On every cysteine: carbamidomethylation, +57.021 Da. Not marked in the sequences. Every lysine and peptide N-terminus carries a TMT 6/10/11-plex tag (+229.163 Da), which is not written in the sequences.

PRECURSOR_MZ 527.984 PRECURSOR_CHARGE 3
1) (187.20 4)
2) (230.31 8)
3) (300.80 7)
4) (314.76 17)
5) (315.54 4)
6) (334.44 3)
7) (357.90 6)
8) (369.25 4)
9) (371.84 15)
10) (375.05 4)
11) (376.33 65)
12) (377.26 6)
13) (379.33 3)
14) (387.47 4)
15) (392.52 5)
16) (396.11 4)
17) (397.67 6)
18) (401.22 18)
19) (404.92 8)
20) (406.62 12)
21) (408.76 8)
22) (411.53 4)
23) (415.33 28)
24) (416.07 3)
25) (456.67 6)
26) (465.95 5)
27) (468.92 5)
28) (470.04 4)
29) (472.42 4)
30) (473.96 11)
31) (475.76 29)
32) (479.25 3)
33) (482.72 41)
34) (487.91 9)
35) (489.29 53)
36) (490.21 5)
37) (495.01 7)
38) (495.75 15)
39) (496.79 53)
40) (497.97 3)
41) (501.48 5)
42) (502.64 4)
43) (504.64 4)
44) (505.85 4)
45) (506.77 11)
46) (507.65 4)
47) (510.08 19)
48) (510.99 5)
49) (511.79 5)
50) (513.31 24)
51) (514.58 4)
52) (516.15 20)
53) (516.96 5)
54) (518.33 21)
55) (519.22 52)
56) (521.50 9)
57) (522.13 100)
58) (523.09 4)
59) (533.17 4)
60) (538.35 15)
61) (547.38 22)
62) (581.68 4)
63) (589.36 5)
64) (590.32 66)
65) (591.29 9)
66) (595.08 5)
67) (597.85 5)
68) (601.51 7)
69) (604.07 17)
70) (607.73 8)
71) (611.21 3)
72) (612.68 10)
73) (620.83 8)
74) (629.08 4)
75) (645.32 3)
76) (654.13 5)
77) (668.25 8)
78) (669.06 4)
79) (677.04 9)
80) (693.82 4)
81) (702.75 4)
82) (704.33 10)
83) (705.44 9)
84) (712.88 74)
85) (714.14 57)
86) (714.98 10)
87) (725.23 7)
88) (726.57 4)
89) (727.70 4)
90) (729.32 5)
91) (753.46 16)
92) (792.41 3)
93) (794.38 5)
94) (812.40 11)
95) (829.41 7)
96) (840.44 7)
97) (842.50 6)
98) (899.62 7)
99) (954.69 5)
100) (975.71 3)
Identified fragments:
| m/z | ion |
|---|---|
| 376.33 | y1 +K |
| 489.29 | y2 +L |
| 590.32 | y3 +T |
| 753.46 | y4 +Y |
| 840.44 | y5 +S |
| 314.76 | b3^2 +RLE |
| 371.84 | b4^2 +N |
| 829.41 | b5 +S |
| 415.33 | b5^2 |
| 496.79 | b6^2 +Y |
| 547.38 | b7^2 +T |
| 604.07 | b8^2 +L |
| 487.91 | b6-H2O^2 |
| 538.35 | b7-H2O^2 |
| 522.13 | p-H2O^3 |
| 490.21 | y2 isotope |
| 591.29 | y3 isotope |
First choice: RLENSYTLK
ID confidence: 99%
Monoisotopic mass: 1580.9292 Da
Explained intensity: 39%
Bond coverage: 6 of 8
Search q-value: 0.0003
Species: Paratrimastix pyriformis

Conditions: organism=Paratrimastix pyriformis. Sample details: material: cells; tmt channels: differential centrifugation subcellular fractions (LOPIT). The digest was prepared with trypsin. The fragmentation method was CID, and the measurements were made on Orbitrap Fusion. Fragments were measured at unit resolution, so match them within 0.5 m/z.